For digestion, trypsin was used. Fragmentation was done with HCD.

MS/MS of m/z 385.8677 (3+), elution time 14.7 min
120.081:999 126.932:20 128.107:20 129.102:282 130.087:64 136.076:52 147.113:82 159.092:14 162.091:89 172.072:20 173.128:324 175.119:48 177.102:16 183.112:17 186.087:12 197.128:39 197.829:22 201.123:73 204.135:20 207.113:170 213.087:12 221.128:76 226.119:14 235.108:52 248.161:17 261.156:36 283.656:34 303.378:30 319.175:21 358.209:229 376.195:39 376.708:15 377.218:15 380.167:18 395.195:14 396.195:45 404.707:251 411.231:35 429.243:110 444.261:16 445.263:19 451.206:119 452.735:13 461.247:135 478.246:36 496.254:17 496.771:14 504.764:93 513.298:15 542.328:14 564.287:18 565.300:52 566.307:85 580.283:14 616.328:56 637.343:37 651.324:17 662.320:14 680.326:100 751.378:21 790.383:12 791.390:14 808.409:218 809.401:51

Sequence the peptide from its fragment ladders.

In neutral form, the 3+ precursor at m/z 385.8677 has a mass of 1154.581 Da.

y ladder from the C-terminus, baseline water + proton = 19.018:
y1 147.113: +128.095 = K
y2 204.135: +57.022 = G
y3 261.156: +57.021 = G
y4 358.209: +97.053 = P
y5 429.243: +71.034 = A
y6 566.307: +137.064 = H
y7 637.343: +71.036 = A
y8 751.378: +114.035 = N
y9 808.409: +57.031 = G
Delta mass, final y ion to intact peptide (MH+): 347.18 = an open gap

Partial sequence: [gap 347.18]GNAHAPGGK.

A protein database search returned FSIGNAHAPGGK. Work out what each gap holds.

Gap 347.18 -> FSI (347.185)
The whole peptide comes to 1154.583 Da, against 1154.581 measured.

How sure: confident
What each peak is: 120.081 [imm F]; 173.128 [internal-SI-28]; 129.102 [y1-18]; 404.707 [y9^2]; 358.209 [y4]; 808.409 [y9]; 207.113 [a2]; 461.247 [y10^2]; 429.243 [y5]; 504.764 [y11^2]; 566.307 [y6]; 147.113 [y1]; 201.123 [internal-SI]; 130.087 [y1-17]; 235.108 [b2]; 396.195 [y9-17^2]; 376.195 [y8^2]; 637.343 [y7]; 261.156 [y3]; 283.656 [y6^2]; 751.378 [y8]; 319.175 [y7^2]; 204.135 [y2]; 172.072 [internal-GN]; 380.167 [internal-GNAH]; 496.254 [y11-17^2]; 183.112 [internal-SI-18]; 226.119 [internal-APG]; 452.735 [y10-17^2]; 186.087 [internal-NA]